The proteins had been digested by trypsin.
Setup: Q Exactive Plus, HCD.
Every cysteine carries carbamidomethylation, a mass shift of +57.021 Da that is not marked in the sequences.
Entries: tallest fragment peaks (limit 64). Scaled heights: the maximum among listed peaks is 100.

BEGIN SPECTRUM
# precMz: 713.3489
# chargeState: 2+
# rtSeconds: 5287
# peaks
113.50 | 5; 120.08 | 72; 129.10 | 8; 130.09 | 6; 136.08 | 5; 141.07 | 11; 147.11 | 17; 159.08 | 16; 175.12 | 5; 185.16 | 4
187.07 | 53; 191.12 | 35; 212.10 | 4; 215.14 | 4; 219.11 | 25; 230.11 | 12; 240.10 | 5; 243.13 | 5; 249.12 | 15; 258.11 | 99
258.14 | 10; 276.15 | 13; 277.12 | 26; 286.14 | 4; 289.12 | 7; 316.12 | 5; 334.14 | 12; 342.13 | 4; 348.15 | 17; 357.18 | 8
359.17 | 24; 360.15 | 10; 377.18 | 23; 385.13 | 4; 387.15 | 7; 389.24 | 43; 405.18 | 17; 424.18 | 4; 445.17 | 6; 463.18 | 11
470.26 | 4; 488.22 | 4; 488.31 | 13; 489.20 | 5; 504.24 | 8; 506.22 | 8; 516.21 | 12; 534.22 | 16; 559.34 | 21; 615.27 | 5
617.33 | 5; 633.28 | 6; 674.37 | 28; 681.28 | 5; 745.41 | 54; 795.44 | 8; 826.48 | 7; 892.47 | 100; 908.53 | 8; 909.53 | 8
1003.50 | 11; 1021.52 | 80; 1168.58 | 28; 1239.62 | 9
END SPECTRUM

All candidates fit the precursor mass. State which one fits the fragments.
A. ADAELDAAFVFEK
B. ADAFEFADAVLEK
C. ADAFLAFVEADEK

The answer is B, ADAFEFADAVLEK. A count of matched b and y ions gives 8 for A, 16 for B and 8 for C.

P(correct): 0.99
Peak annotations: 120.08 -> imm(F), 129.10 -> y1-H2O, 130.09 -> y1-NH3, 147.11 -> y1, 159.08 -> a2, 187.07 -> b2, 191.12 -> int. AF-CO, 215.14 -> int. LE-CO, 219.11 -> int. AF, 230.11 -> a3, 240.10 -> b3-H2O, 243.13 -> int. LE, 249.12 -> int. FE-CO, 258.11 -> b3, 258.14 -> y2-H2O, 276.15 -> y2, 277.12 -> int. FE, 286.14 -> int. DAV, 334.14 -> int. DAF, 348.15 -> int. AFE, 357.18 -> int. ADAV, 377.18 -> a4, 389.24 -> y3, 405.18 -> b4, 424.18 -> int. FEF, 463.18 -> int. DAFE, 488.31 -> y4, 506.22 -> a5, 516.21 -> b5-H2O, 534.22 -> b5, 559.34 -> y5, 674.37 -> y6, 681.28 -> b6, 745.41 -> y7, 892.47 -> y8, 1003.50 -> y9-H2O, 1021.52 -> y9, 1168.58 -> y10, 1239.62 -> y11